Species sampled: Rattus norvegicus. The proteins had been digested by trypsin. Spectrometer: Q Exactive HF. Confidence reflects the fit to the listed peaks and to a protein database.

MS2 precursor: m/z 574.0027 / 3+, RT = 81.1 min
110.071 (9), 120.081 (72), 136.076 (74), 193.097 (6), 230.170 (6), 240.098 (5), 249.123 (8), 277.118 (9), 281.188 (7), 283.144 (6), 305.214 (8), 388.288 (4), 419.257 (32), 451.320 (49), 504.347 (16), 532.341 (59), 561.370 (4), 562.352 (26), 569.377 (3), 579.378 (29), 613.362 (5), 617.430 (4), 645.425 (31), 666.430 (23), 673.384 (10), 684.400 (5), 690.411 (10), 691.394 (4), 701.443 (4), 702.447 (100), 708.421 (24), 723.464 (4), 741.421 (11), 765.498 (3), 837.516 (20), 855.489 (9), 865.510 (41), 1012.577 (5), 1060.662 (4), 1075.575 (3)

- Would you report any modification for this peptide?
  Yes, namely a TMTpro tag on the N-terminus and a TMTpro tag on K9.

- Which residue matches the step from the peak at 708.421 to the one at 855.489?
  Measured gap 147.068 versus residue mass 147.068: a match to phenylalanine (F).

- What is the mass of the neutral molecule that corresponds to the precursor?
  1718.986 Da, the result of (m/z minus 1.00728) times 3.

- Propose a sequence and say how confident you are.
  (+304.21)-NIIGYFEQK(+304.21) - confident, 99%

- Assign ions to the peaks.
  451.32 y1, 579.38 y2, 708.42 y3, 855.49 y4, 1075.58 y6, 419.26 b1, 532.34 b2, 645.43 b3, 702.45 b4, 865.51 b5, 1012.58 b6, 561.37 y2-H2O, 562.35 y2-NH3, 690.41 y3-H2O, 691.39 y3-NH3, 504.35 a2, 617.43 a3, 837.52 a5, 249.12 internal FE-CO, 277.12 internal FE, 120.08 imm F, 136.08 imm Y, 305.21 whole tag
Apparently also in the isolation window: (+304.21)-GPPGAGLTVPPALLR (3+), giving 569.38 y5, 613.36 b4, 666.43 y6, 684.40 b5, 741.42 b6, 765.50 y7